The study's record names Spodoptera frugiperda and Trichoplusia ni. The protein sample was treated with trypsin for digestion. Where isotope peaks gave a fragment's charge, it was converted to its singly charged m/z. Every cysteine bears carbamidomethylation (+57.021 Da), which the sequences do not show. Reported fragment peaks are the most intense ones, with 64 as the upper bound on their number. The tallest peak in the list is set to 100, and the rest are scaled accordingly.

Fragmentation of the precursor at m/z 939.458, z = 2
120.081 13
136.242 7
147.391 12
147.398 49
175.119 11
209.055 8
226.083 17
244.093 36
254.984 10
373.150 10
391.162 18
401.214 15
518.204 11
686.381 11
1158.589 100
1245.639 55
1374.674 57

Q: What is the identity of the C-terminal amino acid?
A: That is arginine (R).

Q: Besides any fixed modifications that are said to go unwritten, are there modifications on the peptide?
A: No.

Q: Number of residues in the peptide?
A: It has 15 residues.

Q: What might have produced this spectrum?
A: ENFLESPFLWDVPER [0.99]

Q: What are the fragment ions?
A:
mz,ion
120.081,imm F
175.119,y1+
226.083,b2-H2O+
244.093,b2+
373.150,b3-H2O+
391.162,b3+
401.214,y3+
1158.589,y9+
1245.639,y10+
1374.674,y11+

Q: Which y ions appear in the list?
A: y1, y3, y9, y10 and y11.

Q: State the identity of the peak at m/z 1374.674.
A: The peak at m/z 1374.674 belongs to y11+, i.e. the last 11 residues (ESPFLWDVPER), charge 1+.